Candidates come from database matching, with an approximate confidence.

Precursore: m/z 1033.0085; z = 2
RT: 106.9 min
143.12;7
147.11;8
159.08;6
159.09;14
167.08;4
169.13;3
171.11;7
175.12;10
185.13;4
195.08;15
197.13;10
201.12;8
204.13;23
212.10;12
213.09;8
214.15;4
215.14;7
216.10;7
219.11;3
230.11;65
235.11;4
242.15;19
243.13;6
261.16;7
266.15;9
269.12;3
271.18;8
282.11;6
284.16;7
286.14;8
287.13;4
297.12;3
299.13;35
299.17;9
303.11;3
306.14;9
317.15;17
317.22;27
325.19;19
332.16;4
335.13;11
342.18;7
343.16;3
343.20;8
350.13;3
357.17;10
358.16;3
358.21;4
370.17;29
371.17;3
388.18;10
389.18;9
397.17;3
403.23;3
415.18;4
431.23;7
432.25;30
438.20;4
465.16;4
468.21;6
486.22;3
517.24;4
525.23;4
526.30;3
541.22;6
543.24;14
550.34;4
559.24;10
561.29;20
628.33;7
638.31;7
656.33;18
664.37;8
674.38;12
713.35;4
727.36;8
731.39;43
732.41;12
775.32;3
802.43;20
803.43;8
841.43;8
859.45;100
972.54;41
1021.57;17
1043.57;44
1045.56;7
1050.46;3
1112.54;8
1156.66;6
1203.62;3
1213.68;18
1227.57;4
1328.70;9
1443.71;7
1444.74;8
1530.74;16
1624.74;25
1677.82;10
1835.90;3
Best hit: no reliable match
Neutral mass: 2064.002 Da

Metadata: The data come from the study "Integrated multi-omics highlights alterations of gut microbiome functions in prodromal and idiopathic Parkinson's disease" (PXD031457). Recorded for this sample: organism: human gut metagenome; material: feces. Proteins were cut into peptides with trypsin. Source instrument: Q Exactive HF.